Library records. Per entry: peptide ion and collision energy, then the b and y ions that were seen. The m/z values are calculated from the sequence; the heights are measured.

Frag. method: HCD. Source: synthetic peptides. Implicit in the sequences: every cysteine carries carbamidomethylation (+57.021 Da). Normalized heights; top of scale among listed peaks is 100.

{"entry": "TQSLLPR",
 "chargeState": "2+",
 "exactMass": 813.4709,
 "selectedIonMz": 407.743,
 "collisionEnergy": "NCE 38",
 "peak_mz": [585.372, 272.172, 175.119, 498.340, 385.256, 230.114, 713.430, 317.146],
 "intensity": [100, 47, 25, 24, 21, 18, 5, 3],
 "annotation": ["y5+", "y2+", "y1+", "y4+", "y3+", "b2+", "y6+", "b3+"]}

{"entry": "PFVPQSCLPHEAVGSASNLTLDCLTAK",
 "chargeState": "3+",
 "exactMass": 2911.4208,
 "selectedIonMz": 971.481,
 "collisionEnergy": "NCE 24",
 "peak_mz": [245.128, 344.197, 1285.123, 921.471, 731.861, 682.327, 1450.721, 592.312, 820.423, 929.455, 1235.630, 839.406, 319.198, 707.339, 760.372, 992.494, 1334.657, 996.486, 1148.598, 875.438, 1034.555, 816.371, 1049.036, 1393.699, 147.113, 646.808, 582.287],
 "intensity": [100, 73, 43, 14, 12, 10, 9, 7, 7, 7, 6, 6, 5, 5, 5, 5, 4, 4, 4, 4, 4, 3, 3, 3, 3, 2, 2],
 "annotation": ["b2+", "b3+", "y24++", "y8+", "b13++", "b12++", "y14+", "y5+", "y7+", "b8+", "y11+", "b16++", "y3+", "y6+", "b14++", "y19++", "y25++", "b19++", "y10+", "y17++", "y9+", "b7+", "y20++", "y13+", "y1+", "b11++", "b10++"]}

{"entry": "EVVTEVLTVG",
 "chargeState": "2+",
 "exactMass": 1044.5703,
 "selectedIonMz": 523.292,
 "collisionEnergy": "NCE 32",
 "peak_mz": [175.108, 229.118, 657.345, 558.277, 429.234],
 "intensity": [100, 80, 71, 52, 32],
 "annotation": ["y2+", "b2+", "b6+", "b5+", "b4+"]}

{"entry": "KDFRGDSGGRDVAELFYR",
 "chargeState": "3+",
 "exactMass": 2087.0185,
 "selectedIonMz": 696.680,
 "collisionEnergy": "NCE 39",
 "peak_mz": [175.119, 685.347, 771.371, 798.414, 745.853, 598.335, 727.377, 897.483, 802.395, 1012.510, 719.347, 485.251, 681.331, 243.129, 244.129, 596.279, 1191.550, 338.182],
 "intensity": [100, 24, 17, 17, 16, 15, 11, 11, 8, 7, 7, 7, 7, 6, 6, 6, 5, 4],
 "annotation": ["y1+", "y12++", "y14++", "y6+", "b14++", "y4+", "y5+", "y7+", "b15++", "y8+", "b6+", "y3+", "b13++", "y3++", "b2+", "b11++", "b11+", "y2+"]}

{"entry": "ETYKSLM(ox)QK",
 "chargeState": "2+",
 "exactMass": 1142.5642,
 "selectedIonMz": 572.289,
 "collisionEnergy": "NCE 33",
 "peak_mz": [622.323, 750.418, 913.481, 457.244, 147.113, 507.768, 422.207, 231.098, 535.291, 275.171, 375.713, 609.288, 722.372, 869.407, 1014.529, 997.466],
 "intensity": [100, 52, 34, 34, 28, 26, 21, 21, 19, 18, 11, 6, 6, 4, 4, 3],
 "annotation": ["y5+", "y6+", "y7+", "y7++", "y1+", "y8++", "y3+", "b2+", "y4+", "y2+", "y6++", "b5+", "b6+", "b7+", "y8+", "b8+"]}

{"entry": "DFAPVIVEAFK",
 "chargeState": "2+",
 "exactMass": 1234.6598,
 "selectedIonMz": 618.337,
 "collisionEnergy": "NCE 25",
 "peak_mz": [451.771, 902.535, 263.103, 487.289, 334.140, 973.572, 706.413, 805.482, 593.329, 494.261, 431.193, 530.261, 365.218, 643.345, 147.113, 294.181, 742.413, 403.245, 871.456, 1089.562, 942.493],
 "intensity": [100, 84, 53, 28, 23, 21, 12, 7, 5, 3, 1, 1, 1, 1, 1, 1, 1, 1, 1, 1, 1],
 "annotation": ["y8++", "y8+", "b2+", "y9++", "b3+", "y9+", "y6+", "y7+", "y5+", "y4+", "b4+", "b5+", "y3+", "b6+", "y1+", "y2+", "b7+", "y7++", "b8+", "b10+", "b9+"]}

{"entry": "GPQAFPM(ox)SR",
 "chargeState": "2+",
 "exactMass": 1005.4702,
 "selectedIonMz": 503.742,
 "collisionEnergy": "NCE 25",
 "peak_mz": [506.239, 724.345, 653.308, 354.177, 501.246, 852.403, 475.232, 283.140, 155.081, 262.151, 253.623, 175.119, 426.705, 409.186, 327.157, 832.366],
 "intensity": [100, 61, 55, 27, 25, 24, 18, 17, 16, 9, 6, 6, 3, 3, 2, 1],
 "annotation": ["y4+", "y6+", "y5+", "b4+", "b5+", "y7+", "y8++", "b3+", "b2+", "y2+", "y4++", "y1+", "y7++", "y3+", "y5++", "b8+"]}